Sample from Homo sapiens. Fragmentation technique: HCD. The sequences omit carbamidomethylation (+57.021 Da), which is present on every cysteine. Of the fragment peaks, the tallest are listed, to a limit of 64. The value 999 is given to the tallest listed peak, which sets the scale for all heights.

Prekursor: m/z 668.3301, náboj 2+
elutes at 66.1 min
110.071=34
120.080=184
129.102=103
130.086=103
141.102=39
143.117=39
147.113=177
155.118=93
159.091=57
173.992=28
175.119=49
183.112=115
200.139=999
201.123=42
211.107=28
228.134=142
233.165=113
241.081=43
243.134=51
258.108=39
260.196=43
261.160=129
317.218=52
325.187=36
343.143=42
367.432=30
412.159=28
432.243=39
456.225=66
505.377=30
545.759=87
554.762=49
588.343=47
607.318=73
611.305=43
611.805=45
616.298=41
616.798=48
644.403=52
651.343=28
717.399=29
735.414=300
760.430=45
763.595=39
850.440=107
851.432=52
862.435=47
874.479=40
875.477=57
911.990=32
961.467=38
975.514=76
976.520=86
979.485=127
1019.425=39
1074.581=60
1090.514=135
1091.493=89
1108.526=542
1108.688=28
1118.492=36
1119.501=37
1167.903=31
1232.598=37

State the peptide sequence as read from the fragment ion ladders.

Since the precursor at m/z 668.3301 has charge 2+, its neutral mass is 1334.646 Da.

y ladder, read from the C-terminal end, beginning with water plus a proton (19.018):
y1 147.113: +128.095 = K
y2 260.196: +113.083 = L/I
y3 317.218: +57.022 = G
y4 432.243: +115.025 = D
y5 588.343: +156.100 = R
y6 735.414: +147.071 = F
y7 850.440: +115.026 = D
y8 979.485: +129.045 = E
y9 1108.526: +129.041 = E
The gap from the last y ion to the whole peptide (MH+) is 227.13, which corresponds to perhaps A + R, or L/I + N, or Q + V (order unknown)

These steps get as far as {227.13}EEDFRDGLK, leaving the gaps open. Read L as L or I.

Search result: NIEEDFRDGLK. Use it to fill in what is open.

- NI: calculated 227.127, observed 227.13
Calculated mass 1334.647 Da; observed 1334.646 Da.

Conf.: 0.99
Ion assignments:
| m/z | ion |
|---|---|
| 120.080 | immonium F |
| 129.102 | y1-18 |
| 130.086 | y1-17 |
| 147.113 | y1 |
| 200.139 | a2 |
| 211.107 | b2-17 |
| 228.134 | b2 |
| 243.134 | IE internal |
| 260.196 | y2 |
| 317.218 | y3 |
| 432.243 | y4 |
| 545.759 | y9-18^2 |
| 554.762 | y9^2 |
| 588.343 | y5 |
| 611.305 | y10^2 |
| 611.805 | y10^2 13C |
| 717.399 | y6-18 |
| 735.414 | y6 |
| 850.440 | y7 |
| 961.467 | y8-18 |
| 979.485 | y8 |
| 1090.514 | y9-18 |
| 1091.493 | y9-17 |
| 1108.526 | y9 |